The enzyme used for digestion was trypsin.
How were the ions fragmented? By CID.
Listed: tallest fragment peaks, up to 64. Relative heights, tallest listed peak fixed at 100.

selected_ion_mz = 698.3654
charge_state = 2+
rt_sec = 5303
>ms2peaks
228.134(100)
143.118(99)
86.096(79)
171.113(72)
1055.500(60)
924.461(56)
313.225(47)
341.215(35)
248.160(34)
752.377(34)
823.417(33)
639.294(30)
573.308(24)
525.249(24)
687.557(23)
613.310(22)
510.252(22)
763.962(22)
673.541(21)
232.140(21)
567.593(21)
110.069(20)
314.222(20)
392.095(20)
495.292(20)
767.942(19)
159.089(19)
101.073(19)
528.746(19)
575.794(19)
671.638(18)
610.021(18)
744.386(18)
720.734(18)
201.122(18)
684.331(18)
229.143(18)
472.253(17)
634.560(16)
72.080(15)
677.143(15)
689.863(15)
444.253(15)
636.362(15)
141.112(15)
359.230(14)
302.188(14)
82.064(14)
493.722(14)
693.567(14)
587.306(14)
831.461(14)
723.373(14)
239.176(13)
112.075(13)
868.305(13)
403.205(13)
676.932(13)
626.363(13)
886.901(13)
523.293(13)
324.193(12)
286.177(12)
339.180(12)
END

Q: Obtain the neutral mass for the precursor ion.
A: 1394.716 Da, which is the difference m/z − 1.00728 multiplied by 2.

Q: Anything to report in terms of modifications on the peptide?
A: No, nothing to report.

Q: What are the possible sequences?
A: GLGLMTAIEFDTK 99%

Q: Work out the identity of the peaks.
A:
- L/I immonium, 86.096
- a2, 143.118
- b2, 171.113
- b3, 228.134
- y2, 248.160
- b4, 341.215
- y7-18^2, 403.205
- b5, 472.253
- y4, 510.252
- b6, 573.308
- y10-18^2, 575.794
- y11^2, 613.310
- y5, 639.294
- y6, 752.377
- y7, 823.417
- y8, 924.461
- y9, 1055.500

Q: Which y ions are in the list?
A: y2, y4, y5, y6, y7, y8, y9 and y11.

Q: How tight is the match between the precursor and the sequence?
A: Taking 698.3631 as the calculated m/z, the error equals +3.4 ppm.

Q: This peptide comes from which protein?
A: 4-aminobutyrate aminotransferase (gabT, I3R6J3), residues 369 to 381.